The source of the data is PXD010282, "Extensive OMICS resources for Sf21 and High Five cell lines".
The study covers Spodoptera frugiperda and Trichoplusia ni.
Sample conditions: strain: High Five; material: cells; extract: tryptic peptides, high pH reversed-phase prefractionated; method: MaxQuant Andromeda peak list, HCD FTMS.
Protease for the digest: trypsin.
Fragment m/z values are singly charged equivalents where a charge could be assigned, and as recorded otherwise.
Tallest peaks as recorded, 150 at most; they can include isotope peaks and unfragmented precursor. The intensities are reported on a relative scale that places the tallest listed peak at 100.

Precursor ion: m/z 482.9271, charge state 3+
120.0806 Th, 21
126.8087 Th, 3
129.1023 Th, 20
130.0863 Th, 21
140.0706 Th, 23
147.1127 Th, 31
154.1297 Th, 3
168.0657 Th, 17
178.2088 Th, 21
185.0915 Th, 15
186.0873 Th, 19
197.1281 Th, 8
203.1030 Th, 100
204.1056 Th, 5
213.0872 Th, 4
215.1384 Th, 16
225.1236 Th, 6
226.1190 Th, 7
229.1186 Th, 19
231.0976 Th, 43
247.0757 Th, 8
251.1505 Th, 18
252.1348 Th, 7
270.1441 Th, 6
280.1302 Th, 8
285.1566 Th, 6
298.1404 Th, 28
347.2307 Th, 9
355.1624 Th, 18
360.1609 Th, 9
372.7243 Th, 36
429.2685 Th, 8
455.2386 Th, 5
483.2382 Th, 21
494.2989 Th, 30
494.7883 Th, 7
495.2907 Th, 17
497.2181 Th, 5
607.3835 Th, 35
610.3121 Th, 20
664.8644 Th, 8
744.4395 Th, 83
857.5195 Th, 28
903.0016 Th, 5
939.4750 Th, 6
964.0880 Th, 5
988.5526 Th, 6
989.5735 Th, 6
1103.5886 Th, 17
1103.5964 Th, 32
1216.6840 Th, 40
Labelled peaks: a2 (203.1030), y6 (744.4395), b2 (231.0976), y10 (1216.6840), y6^2+ (372.7243), y5 (607.3835), y1 (147.1127), y4 (494.2989), y7 (857.5195), Imm-F (120.0806), y1-NH3 (130.0863), y1-H2O (129.1023), int(LD) (229.1186), int(IH) (251.1505), y9 (1103.5886), int(LDM) (360.1609), y3 (347.2307), y7^2+ (429.2685), int(DM) (247.0757), y8^2+ (494.7883), y8 (988.5526), a2 13C (204.1056), int(DMIH) (497.2181), b2-H2O (213.0872)
Shortlist:
1) TELDMIHLFSLK, probability 0.99
Mods: none
Precursor mass error: +0.4 ppm
Matched intensity: 64%
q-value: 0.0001
Protein match: Mitochondrial import receptor subunit TOM70 (LOC113497203, A0A7E5VVS0)
Protein's organism: Trichoplusia ni
Precursor neutral mass: 1445.759 Da
Order not fixed by the main ion series: T1-E2, S10-L11